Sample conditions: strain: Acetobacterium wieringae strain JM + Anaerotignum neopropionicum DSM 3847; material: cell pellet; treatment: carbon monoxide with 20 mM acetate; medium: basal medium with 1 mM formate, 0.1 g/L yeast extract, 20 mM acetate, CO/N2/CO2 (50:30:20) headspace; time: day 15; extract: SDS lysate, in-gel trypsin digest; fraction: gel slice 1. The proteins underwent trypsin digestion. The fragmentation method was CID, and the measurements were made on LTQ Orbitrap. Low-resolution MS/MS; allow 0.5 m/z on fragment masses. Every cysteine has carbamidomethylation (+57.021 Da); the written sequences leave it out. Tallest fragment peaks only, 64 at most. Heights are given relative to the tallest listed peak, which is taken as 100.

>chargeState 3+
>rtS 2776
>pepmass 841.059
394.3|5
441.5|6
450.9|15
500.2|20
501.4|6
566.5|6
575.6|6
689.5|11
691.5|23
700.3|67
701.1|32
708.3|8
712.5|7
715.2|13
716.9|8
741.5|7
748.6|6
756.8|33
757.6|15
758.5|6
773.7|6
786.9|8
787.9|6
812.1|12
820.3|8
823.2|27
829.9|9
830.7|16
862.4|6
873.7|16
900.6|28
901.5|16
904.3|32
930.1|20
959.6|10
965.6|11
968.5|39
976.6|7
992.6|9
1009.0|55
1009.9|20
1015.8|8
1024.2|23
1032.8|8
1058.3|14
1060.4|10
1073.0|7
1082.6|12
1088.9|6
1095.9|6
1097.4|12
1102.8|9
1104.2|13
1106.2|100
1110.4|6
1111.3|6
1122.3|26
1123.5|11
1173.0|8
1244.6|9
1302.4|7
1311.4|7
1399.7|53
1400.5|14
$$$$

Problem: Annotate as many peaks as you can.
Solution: y8 at 900.6, y8 2+ at 450.9, y13 at 1399.7, y13 2+ at 700.3, y14 2+ at 756.8, y15 2+ at 830.7, y16 2+ at 904.3, y17 2+ at 968.5, y18 2+ at 1032.8, y19 2+ at 1106.2, y20 3+ at 786.9, b5 at 715.2, b6 at 862.4, b8 at 1122.3, y13-H2O 2+ at 691.5, y17-H2O 2+ at 959.6, y8 iso1 at 901.5, b8 iso1 at 1123.5

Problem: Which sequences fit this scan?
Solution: YM(ox)FQEFFIPEGTDPHTLTGFK, high

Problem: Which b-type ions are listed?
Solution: b5, b6 and b8.

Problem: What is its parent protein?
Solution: Carbon starvation protein A (cstA, A0A136WE12, Anaerotignum neopropionicum), residues 411 to 431.

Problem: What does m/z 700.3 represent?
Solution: What appears at m/z 700.3 is y13 2+, namely the last 13 residues (PEGTDPHTLTGFK), charge 2+.

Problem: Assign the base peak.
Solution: You are looking at y19 2+ at m/z 1106.2, which corresponds to the last 19 residues (FQEFFIPEGTDPHTLTGFK), charge 2+.